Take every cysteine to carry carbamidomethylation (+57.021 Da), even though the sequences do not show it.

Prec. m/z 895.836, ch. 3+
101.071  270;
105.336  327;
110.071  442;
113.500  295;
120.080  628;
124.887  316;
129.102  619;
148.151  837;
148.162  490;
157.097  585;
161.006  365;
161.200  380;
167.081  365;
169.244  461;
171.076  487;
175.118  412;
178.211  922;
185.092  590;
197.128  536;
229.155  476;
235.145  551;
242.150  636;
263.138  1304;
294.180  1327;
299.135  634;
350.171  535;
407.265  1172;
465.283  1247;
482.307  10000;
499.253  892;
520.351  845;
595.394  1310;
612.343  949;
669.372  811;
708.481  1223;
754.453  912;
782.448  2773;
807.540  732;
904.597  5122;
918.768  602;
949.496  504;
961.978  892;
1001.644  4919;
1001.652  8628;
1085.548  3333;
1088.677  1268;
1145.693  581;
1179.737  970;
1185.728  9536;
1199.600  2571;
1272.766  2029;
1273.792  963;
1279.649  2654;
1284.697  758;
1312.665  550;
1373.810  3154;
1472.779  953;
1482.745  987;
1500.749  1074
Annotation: y1 +R 175.118; y4 +PPL 482.307; y5 +I 595.394; y6 +L 708.481; y7 +V 807.540; y8 +P 904.597; y9 +P 1001.652; y10 +S 1088.677; y11 +P 1185.728; y12 +S 1272.766; y13 +T 1373.810; b4 499.253; b5 +L 612.343; b6 +G 669.372; b7 +I 782.448; b10 +STD 1085.548; b11 +N 1199.600; b12 +L 1312.665; b14 +TS 1500.749; y4-NH3 465.283; b14-H2O 1482.745; a7 754.453; int(SP-CO) 157.097; int(SP-H2O) 167.081; int(SP) 185.092; int(PV) 197.128; int(PPV) 294.180; int(PPVL) 407.265; int(PPVLI) 520.351
Best hit: IRDNLGISTDNLTSPSPPVLIPPLR [0.99]
Chemical formula: C119H201N33O37 | Explained intensity: 72% | Order not fixed by the main ion series: I1-N4, S8-D10, P22-L24

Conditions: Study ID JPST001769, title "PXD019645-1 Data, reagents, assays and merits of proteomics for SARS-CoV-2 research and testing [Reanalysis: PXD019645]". Digested with trypsin. The spectra were recorded on Orbitrap Fusion Lumos.